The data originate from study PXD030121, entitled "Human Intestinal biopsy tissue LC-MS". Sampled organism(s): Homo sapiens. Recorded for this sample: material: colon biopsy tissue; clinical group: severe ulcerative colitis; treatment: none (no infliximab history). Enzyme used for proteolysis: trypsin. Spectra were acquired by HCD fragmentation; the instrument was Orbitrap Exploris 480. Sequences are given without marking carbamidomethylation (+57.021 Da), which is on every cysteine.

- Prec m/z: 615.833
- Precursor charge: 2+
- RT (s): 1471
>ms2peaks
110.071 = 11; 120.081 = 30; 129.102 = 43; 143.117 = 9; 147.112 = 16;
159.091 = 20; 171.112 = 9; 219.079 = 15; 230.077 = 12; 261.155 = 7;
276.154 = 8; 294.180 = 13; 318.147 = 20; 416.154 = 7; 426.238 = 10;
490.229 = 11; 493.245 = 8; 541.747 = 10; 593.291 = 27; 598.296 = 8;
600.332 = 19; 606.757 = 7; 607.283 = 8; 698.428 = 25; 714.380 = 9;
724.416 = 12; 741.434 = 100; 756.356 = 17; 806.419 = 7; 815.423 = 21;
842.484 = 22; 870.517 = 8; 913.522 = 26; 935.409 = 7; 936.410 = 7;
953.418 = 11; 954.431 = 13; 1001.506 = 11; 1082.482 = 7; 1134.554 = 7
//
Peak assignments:
y6 741.43
y7 842.48
y8 913.52
b2 171.11
b3 318.15
b5 490.23
y6-NH3 724.42
a2 143.12
Suggested sequence: GLM(+15.99)ATPAK(+43.01)LNR - very weak